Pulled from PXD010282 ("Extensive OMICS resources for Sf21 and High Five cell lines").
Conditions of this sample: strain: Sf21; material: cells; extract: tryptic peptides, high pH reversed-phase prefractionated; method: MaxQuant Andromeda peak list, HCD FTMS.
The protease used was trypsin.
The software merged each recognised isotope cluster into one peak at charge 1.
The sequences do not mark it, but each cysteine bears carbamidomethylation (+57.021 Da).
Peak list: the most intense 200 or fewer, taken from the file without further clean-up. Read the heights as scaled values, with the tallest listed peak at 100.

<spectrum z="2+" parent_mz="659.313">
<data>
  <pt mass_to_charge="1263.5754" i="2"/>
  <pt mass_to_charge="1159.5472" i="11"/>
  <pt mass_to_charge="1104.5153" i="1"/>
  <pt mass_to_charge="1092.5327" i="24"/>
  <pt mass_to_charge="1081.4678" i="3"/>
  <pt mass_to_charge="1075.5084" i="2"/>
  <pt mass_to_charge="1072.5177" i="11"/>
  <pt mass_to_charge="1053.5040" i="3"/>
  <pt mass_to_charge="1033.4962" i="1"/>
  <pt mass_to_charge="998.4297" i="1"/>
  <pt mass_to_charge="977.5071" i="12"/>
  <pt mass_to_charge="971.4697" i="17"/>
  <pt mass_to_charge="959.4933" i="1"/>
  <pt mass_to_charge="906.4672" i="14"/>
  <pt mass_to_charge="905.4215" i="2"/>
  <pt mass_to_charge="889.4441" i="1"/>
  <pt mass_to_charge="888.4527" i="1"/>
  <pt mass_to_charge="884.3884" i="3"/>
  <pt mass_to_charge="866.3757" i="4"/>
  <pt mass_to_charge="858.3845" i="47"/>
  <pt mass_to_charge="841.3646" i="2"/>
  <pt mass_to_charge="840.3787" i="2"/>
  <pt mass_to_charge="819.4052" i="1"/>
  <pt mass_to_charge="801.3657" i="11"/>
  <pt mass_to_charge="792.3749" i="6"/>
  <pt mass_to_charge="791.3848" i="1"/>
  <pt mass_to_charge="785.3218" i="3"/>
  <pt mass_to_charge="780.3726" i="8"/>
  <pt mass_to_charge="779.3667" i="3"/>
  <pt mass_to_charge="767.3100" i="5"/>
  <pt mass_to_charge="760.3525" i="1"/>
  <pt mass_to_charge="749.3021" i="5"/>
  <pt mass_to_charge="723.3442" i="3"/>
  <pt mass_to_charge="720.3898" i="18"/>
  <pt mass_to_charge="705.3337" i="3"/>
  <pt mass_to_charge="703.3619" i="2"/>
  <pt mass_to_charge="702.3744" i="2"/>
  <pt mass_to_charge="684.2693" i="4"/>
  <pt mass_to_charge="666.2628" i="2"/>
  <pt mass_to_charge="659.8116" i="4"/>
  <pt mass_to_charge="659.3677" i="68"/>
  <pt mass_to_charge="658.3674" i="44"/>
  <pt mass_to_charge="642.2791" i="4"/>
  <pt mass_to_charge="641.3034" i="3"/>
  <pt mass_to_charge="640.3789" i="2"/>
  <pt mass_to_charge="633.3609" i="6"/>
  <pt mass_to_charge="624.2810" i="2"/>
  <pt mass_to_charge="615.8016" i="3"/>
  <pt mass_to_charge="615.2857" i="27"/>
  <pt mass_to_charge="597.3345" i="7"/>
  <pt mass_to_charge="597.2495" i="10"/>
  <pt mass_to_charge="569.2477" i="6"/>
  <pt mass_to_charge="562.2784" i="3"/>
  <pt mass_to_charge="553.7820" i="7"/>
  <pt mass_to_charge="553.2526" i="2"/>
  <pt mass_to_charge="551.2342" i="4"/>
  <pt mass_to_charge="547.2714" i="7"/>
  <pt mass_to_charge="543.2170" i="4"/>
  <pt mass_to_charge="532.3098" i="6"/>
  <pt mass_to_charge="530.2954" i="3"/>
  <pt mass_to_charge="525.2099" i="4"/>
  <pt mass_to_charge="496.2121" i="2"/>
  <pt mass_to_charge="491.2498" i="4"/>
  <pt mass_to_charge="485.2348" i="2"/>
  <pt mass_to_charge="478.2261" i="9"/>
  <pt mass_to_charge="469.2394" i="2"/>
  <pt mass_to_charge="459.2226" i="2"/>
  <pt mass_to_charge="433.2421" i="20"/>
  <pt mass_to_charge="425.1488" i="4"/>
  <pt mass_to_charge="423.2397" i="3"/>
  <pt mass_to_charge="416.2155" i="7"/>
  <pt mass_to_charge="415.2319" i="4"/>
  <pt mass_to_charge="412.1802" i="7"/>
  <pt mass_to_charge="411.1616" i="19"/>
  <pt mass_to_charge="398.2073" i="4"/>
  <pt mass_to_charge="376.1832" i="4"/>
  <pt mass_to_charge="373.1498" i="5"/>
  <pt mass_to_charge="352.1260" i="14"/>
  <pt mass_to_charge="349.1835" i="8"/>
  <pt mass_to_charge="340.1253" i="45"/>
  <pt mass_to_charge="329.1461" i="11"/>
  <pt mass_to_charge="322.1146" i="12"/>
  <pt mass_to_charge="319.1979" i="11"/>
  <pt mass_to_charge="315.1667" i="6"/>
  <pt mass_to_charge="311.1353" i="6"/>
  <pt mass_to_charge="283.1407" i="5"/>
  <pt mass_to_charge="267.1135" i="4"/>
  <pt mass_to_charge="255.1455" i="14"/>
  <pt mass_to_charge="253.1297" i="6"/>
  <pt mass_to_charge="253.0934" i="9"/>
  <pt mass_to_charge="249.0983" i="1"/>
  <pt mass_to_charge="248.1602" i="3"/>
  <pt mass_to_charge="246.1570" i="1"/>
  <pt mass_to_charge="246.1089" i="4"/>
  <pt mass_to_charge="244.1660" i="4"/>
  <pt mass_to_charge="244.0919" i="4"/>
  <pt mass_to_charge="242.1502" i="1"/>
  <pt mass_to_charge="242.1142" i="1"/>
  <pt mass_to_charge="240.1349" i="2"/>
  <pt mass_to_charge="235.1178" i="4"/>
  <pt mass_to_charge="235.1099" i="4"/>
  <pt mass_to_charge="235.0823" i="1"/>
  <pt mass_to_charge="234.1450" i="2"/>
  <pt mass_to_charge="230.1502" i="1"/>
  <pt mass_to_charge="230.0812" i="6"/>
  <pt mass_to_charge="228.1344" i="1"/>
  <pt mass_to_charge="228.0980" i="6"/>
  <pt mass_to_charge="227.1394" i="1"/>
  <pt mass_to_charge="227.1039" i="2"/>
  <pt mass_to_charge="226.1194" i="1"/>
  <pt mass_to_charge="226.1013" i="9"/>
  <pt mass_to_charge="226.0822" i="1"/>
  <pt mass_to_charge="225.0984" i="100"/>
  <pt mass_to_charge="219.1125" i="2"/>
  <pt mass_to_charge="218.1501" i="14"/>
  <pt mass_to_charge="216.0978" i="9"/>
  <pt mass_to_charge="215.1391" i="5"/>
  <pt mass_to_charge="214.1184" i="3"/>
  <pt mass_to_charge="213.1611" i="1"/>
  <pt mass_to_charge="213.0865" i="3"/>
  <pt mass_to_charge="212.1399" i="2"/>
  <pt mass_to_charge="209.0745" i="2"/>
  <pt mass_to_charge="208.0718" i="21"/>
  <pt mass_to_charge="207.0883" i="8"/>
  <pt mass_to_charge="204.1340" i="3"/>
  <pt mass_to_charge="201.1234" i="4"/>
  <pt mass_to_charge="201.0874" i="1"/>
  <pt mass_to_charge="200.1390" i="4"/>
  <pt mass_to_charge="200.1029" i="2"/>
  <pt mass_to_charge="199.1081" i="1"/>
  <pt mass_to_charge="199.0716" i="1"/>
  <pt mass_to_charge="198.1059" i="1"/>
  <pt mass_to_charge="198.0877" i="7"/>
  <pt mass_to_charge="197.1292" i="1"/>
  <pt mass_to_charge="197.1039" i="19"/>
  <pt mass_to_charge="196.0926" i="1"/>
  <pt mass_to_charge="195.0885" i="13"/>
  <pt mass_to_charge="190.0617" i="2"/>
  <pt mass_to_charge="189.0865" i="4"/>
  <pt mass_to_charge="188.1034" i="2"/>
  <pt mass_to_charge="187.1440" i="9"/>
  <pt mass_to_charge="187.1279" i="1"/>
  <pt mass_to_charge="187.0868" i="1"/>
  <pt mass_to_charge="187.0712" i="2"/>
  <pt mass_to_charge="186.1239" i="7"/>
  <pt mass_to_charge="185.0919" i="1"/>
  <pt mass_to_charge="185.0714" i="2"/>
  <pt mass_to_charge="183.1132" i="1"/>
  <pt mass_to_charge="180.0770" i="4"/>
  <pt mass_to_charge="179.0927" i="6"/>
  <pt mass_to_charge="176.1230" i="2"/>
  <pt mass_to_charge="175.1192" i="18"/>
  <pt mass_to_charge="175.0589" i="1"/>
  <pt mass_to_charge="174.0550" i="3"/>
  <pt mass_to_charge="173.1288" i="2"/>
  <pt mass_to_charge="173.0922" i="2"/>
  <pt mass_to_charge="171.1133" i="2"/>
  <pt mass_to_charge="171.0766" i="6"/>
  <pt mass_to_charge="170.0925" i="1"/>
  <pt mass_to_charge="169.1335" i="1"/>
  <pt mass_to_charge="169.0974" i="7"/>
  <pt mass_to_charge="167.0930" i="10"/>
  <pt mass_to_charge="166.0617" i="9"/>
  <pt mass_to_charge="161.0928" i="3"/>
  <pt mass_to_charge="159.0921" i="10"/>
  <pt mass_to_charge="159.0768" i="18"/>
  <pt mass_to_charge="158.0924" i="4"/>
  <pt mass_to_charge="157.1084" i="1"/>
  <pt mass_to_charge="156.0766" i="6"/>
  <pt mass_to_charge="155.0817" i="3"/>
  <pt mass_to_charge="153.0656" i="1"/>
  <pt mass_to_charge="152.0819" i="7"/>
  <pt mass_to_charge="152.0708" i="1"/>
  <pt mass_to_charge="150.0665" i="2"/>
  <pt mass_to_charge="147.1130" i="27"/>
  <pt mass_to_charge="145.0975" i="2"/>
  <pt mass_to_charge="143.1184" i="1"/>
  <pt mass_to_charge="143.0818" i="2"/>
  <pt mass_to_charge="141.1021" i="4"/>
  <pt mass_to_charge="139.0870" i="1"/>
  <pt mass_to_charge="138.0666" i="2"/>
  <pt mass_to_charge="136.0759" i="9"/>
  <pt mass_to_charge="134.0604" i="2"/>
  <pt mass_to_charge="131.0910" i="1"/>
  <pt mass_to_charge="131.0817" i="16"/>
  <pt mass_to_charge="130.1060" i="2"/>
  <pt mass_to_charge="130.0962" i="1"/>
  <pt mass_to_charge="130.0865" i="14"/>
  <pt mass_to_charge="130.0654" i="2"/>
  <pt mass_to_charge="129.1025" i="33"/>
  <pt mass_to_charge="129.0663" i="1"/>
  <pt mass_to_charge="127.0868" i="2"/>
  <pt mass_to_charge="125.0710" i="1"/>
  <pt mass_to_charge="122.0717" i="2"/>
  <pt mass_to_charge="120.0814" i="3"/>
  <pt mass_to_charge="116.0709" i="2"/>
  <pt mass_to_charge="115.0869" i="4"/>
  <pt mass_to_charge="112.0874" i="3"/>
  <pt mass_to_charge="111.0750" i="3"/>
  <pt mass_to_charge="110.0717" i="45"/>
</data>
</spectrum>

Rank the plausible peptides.
SASTLGWHESSR (near certain)

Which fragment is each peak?
858.3845 y7 | 110.0717 imm H | 615.2857 y5 | 159.0768 b2 | 175.1192 y1 | 971.4697 y8 | 131.0817 a2 | 1072.5177 y9 | 329.1461 b4-H2O | 801.3657 y6 | 1159.5472 y10 | 159.0921 imm W | 478.2261 y4 | 349.1835 y3 | 228.0980 b3-H2O | 158.0924 y1-NH3 | 246.1089 b3 | 112.0874 imm R-NH3 | 615.8016 y11²⁺ | 111.0750 imm H 13C | 841.3646 y7-NH3 | 176.1230 y1 13C | 840.3787 y7-H2O | 157.1084 y1-H2O
Probable second peptide in the scan: SHDAWSTVNTAK [z=2] - 147.1130 y1 | 218.1501 y2 | 225.0984 b2 | 319.1979 y3 | 340.1253 b3 | 411.1616 b4 | 433.2421 y4 | 532.3098 y5 | 633.3609 y6 | 720.3898 y7 | 785.3218 b7 | 884.3884 b8 | 906.4672 y8 | 977.5071 y9 | 998.4297 b9 | 1092.5327 y10